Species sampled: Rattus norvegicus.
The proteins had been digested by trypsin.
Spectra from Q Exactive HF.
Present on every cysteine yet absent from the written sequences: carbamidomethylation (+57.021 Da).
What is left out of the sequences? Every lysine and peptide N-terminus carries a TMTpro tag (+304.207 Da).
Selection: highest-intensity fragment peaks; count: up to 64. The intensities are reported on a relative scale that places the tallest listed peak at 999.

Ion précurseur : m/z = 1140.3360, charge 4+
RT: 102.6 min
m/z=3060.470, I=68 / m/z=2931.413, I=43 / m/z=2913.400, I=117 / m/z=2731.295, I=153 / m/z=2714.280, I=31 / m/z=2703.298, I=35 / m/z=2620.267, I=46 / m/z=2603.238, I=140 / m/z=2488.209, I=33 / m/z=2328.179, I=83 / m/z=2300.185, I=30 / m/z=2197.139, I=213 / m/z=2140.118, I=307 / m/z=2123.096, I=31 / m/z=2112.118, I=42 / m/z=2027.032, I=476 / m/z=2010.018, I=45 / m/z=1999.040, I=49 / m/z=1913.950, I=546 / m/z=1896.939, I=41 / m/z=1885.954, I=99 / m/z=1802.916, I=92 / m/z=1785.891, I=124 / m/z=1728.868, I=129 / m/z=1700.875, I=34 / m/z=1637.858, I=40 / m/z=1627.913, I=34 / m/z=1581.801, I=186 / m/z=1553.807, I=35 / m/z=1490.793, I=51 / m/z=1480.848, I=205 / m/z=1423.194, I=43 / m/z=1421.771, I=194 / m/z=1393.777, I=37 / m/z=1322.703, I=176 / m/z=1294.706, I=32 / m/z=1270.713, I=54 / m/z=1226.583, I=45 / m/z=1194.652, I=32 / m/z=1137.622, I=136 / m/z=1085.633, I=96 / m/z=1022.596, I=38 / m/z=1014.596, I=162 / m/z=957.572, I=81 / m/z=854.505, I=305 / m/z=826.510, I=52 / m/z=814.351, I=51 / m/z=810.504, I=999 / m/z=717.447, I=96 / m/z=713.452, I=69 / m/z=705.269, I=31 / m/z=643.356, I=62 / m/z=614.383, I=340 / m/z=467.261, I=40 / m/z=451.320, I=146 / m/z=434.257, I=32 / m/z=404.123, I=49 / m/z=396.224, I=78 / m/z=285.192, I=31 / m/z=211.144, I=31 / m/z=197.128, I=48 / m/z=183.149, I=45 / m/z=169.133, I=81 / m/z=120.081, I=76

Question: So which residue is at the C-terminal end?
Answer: K (lysine).

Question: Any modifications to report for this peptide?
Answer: No modification to report.

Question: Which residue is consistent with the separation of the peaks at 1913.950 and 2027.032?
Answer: Observed 113.082, residue mass 113.084, matched to leucine or isoleucine (L/I).

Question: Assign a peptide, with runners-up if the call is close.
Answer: ELGLHPADGQVCFGQLLGMCDQISFPLGQAGFPVYK
Est. probability: 99%

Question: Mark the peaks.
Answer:
810.504  y4
1913.950  b15
2027.032  b16
614.383  y2
2140.118  b17
854.505  b5
2197.139  b18
1480.848  y11
1421.771  b11
1581.801  b12
1322.703  b10
1014.596  y6
2731.295  b22
451.320  y1
2603.238  b21
1137.622  b8
1728.868  b13
1785.891  b14
2913.400  b24-H2O
1885.954  a15
717.447  b4
1085.633  y7
2328.179  b19
169.133  internal-PV-CO
957.572  y5
396.224  internal-PLGQ
120.081  imm F
713.452  y3
3060.470  b25-H2O
1270.713  y9
826.510  a5
1999.040  a16
404.123  internal-CDQ
197.128  internal-PV
183.149  internal-PL-CO
2010.018  b16-NH3
2931.413  b24
2112.118  a17
1896.939  b15-NH3
467.261  internal-PLGQA
1022.596  b7
1393.777  a11
1553.807  a12
2703.298  a22
1700.875  a13
1627.913  y12
2488.209  b20
1294.706  a10
1194.652  b9
434.257  b1
211.144  internal-PL
2123.096  b17-NH3
2714.280  b22-NH3
2300.185  a19

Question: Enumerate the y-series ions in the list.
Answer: y1, y2, y3, y4, y5, y6, y7, y9, y11 and y12.

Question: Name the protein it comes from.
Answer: Proline dehydrogenase (Prodh, F1MAR6), residues 538 to 573 (other genes whose proteins hold it: 1).

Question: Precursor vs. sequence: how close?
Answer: Expected m/z 1140.3359; deviation +0.1 ppm.